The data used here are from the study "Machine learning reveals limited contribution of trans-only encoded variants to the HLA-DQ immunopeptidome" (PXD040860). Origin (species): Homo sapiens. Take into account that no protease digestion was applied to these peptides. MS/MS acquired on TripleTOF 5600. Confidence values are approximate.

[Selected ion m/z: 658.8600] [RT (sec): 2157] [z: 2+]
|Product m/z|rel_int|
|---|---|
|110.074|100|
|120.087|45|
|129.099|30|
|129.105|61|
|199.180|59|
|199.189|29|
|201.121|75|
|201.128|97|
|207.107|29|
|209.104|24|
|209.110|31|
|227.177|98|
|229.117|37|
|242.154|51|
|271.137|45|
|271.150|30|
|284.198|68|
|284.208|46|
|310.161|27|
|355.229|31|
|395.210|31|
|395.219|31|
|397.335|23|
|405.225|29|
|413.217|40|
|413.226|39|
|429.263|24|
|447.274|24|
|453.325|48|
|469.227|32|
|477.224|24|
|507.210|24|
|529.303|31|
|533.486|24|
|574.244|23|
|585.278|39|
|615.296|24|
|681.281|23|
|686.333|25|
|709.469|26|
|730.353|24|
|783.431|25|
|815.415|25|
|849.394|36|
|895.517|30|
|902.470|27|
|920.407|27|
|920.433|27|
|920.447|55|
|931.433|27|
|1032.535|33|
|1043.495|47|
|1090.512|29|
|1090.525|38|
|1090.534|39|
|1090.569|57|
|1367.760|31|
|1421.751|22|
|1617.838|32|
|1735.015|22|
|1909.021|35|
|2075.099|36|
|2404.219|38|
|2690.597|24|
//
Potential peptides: {"ILGLAYAMAHTGV": "99%"}
Chemical formula: C60H97N15O16S
Theoretical neutral mass: 1315.6958 Da
Share of listed intensity explained: 25%
Bond coverage: 7 of 12
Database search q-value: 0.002
Organism: Homo sapiens
Order not shown by the fragments: M8-A9, H10-V13
Fragment matches: [(413.217, "y4"), (615.296, "y6"), (686.333, "y7"), (849.394, "y8"), (920.433, "y9"), (1090.534, "y11"), (227.177, "b2"), (284.198, "b3"), (395.210, "y4-H2O"), (199.180, "a2"), (242.154, "internal GLA"), (110.074, "imm. H")]